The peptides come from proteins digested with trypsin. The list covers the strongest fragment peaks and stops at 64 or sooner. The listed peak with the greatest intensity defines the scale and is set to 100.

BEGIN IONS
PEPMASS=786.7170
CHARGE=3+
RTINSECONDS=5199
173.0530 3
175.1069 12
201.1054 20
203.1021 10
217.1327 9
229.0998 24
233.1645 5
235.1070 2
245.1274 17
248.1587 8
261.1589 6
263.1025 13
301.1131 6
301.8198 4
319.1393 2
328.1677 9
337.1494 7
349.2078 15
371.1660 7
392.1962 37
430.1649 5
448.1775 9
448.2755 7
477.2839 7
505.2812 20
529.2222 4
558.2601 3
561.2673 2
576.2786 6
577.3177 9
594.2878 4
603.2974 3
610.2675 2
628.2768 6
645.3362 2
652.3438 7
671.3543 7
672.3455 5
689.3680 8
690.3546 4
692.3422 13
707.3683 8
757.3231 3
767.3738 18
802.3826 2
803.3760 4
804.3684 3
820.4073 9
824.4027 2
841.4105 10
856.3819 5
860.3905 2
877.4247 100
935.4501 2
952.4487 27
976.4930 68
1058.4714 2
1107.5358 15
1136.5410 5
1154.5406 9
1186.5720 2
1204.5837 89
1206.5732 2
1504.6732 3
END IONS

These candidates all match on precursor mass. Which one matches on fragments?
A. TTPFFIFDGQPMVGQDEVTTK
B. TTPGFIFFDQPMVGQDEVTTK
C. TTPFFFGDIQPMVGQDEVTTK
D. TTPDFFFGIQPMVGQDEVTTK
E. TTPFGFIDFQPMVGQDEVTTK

A, sequence TTPFFIFDGQPMVGQDEVTTK. In terms of matched b and y ions, the counts are 16 for A, 13 for B, 14 for C, 14 for D and 13 for E.

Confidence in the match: 0.99
Assignments: 175.1069 -> y_3^2 | 201.1054 -> int(PM-CO) | 203.1021 -> b_2 | 217.1327 -> int(PF-CO) | 229.0998 -> int(PM) | 233.1645 -> int(FI-CO) | 235.1070 -> int(FD-CO) | 245.1274 -> int(PF) | 248.1587 -> y_2 | 261.1589 -> int(FI) | 263.1025 -> int(FD) | 301.1131 -> int(DGQ) | 328.1677 -> int(PMV) | 349.2078 -> y_3 | 392.1962 -> int(PFF) | 448.2755 -> y_4 | 505.2812 -> int(PFFI) | 576.2786 -> b_5-H2O | 577.3177 -> y_5 | 594.2878 -> b_5 | 628.2768 -> int(PMVGQD) | 652.3438 -> int(PFFIF) | 689.3680 -> b_6-H2O | 692.3422 -> y_6 | 707.3683 -> b_6 | 767.3738 -> int(PFFIFD) | 802.3826 -> y_7-H2O | 803.3760 -> y_7-NH3 | 820.4073 -> y_7 | 860.3905 -> y_8-NH3 | 877.4247 -> y_8 | 976.4930 -> y_9 | 1107.5358 -> y_10 | 1136.5410 -> b_10-H2O | 1154.5406 -> b_10 | 1186.5720 -> y_11-H2O | 1204.5837 -> y_11 | 1504.6732 -> y_14